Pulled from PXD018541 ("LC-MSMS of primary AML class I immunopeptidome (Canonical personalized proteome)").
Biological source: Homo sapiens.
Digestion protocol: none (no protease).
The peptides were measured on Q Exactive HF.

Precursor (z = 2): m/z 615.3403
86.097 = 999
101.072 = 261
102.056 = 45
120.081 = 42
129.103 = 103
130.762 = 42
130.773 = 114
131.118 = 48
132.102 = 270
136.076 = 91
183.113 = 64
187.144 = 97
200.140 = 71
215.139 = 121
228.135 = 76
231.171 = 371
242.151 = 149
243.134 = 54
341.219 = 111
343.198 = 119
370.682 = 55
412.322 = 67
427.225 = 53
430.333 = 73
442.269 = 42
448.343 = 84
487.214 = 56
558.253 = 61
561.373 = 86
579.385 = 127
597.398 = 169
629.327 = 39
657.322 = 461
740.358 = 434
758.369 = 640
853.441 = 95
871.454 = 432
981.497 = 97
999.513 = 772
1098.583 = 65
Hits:
- KENDAVTIQVL (near certain)
Molecular formula: C53H92N14O19
Error: -0.2 ppm
Explained intensity: 84%
Measured neutral mass: 1228.666 Da
Explained peaks: {"immonium L/I": 86.10, "b9+": 999.51, "b7+": 758.37, "b6+": 657.32, "b7-H2O+": 740.36, "b8+": 871.45, "y2+": 231.17, "y1+": 132.10, "immonium Q": 101.07, "internal IQ": 242.15, "internal TI": 215.14, "internal TIQ": 343.20, "y3-H2O+": 341.22, "b9-H2O+": 981.50, "internal TI-CO": 187.14, "b8-H2O+": 853.44, "internal QV": 228.14, "internal QV-CO": 200.14, "b10+": 1098.58, "b5+": 558.25, "b4+": 487.21, "b7-H2O++": 370.68, "b8-H2O++": 427.23, "immonium E": 102.06, "internal VTIQ": 442.27, "a6+": 629.33}